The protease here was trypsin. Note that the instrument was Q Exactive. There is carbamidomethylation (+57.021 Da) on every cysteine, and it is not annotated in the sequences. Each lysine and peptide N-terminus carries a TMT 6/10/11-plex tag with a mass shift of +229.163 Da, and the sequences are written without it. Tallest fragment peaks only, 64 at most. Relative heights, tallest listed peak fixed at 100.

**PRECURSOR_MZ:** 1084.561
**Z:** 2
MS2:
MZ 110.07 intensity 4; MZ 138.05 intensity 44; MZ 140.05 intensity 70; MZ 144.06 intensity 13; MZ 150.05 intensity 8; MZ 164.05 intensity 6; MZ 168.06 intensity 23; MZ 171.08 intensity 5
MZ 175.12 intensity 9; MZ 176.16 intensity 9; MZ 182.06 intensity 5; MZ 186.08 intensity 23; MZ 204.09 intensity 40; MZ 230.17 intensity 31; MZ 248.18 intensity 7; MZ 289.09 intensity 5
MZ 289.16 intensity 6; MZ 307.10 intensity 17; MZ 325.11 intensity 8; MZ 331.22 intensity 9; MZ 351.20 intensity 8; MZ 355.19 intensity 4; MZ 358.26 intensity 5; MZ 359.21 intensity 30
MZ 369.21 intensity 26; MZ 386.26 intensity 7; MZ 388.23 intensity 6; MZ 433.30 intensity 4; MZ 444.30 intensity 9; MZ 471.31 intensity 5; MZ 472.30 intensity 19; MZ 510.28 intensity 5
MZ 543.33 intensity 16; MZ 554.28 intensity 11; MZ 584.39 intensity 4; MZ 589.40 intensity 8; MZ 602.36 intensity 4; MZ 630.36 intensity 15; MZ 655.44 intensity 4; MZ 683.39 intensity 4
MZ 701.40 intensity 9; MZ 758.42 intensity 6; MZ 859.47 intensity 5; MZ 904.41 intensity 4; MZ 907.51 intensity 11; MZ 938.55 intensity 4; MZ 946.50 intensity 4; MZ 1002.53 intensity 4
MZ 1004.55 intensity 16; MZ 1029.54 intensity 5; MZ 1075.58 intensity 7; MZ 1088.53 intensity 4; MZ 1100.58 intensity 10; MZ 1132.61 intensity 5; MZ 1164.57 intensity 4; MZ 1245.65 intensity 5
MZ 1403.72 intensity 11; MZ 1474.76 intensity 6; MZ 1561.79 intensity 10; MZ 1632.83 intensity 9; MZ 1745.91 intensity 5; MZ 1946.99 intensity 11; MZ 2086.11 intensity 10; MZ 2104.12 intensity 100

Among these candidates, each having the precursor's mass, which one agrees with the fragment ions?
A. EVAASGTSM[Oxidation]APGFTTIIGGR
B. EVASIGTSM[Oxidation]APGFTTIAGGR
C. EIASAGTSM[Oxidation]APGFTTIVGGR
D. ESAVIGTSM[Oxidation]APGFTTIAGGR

Answer: C
Counting the matched b and y ions gives 3 for A, 3 for B, 15 for C and 3 for D.

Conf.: near certain
Fragment assignments: y1 at 175.12, whole tag at 230.17, y3 at 289.16, a1 at 331.22, b1 at 359.21, y4 at 388.23, a2 at 444.30, b2 at 472.30, b3 at 543.33, y6 at 602.36, b4 at 630.36, b5-H2O at 683.39, b5 at 701.40, b6 at 758.42, b7 at 859.47, b8 at 946.50, y10 at 1004.55, b9-CH4SO at 1029.54, y11 at 1075.58, b10-CH4SO at 1100.58, b10 at 1164.57, y13-CH4SO at 1245.65, y15-CH4SO at 1403.72, y16-CH4SO at 1474.76, y17-CH4SO at 1561.79, y18-CH4SO at 1632.83, y19-CH4SO at 1745.91